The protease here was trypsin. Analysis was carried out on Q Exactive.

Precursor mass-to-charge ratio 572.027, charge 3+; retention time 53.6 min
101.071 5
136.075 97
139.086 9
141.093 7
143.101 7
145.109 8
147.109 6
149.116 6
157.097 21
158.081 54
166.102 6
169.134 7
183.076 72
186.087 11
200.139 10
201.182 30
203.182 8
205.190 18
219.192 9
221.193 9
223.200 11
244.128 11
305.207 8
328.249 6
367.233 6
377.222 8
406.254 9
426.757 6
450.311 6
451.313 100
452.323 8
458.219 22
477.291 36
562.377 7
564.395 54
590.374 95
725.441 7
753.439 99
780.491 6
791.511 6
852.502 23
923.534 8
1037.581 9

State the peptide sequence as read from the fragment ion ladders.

At charge 3+, a precursor m/z of 572.027 gives a neutral mass of 1713.059 Da.

y series read C-terminus first; origin at water plus a proton (19.018):
y1 451.313: +432.295 = K(+304.21)
y2 564.395: +113.082 = L/I
y4 791.511: +227.116 = tentatively L/I + N, or Q + V, order unknown
Intact peptide (MH+) less the final y ion: 922.56 = an unassigned stretch

b series, read from the N-terminus, starting from a proton (1.007):
b1 406.254: +405.247 = T with the terminal +304.21
b2 477.291: +71.037 = A
b3 590.374: +113.083 = L/I
b4 753.439: +163.065 = Y
b5 852.502: +99.063 = V
b6 923.534: +71.032 = A
b7 1037.581: +114.047 = N
Difference between MH+ less water and the last b ion: 658.47 = an unassigned stretch

Joining the ladders at b 1037.581 and y 564.395: 113.10 = L/I

We match the spectrum to [+304.2054]-TALYVANLIK[+304.2054], calculated mass 1713.065 Da. The ladders do not distinguish L from I.

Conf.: 99%
Fragment matches: 136.075 imm(Y) | 186.087 internal AN | 305.207 whole tag | 406.254 b1 | 451.313 y1 | 477.291 b2 | 562.377 a3 | 564.395 y2 | 590.374 b3 | 725.441 a4 | 753.439 b4 | 791.511 y4 | 852.502 b5 | 923.534 b6 | 1037.581 b7